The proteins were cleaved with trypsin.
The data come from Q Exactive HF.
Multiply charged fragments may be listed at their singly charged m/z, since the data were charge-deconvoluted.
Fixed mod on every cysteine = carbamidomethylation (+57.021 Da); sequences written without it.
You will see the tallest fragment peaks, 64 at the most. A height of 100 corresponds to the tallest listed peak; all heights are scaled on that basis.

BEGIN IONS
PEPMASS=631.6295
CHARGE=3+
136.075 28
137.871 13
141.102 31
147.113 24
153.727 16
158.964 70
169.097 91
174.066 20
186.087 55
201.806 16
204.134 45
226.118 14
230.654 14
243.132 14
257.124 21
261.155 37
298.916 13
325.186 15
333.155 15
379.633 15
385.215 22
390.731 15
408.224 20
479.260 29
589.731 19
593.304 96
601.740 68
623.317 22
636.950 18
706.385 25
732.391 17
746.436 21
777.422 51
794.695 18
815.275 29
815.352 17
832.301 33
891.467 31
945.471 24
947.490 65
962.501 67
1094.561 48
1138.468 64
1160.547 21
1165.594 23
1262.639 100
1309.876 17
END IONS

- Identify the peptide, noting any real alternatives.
  GDANSTDNGVANAINAFNK - firm

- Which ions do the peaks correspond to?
  147.113 [y1], 257.124 [internal-ANA], 261.155 [y2], 333.155 [internal-NAF], 408.224 [y3], 479.260 [y4], 593.304 [y5], 706.385 [y6], 777.422 [y7], 815.275 [b9-NH3], 832.301 [b9], 891.467 [y8], 945.471 [y9-NH3], 962.501 [y9]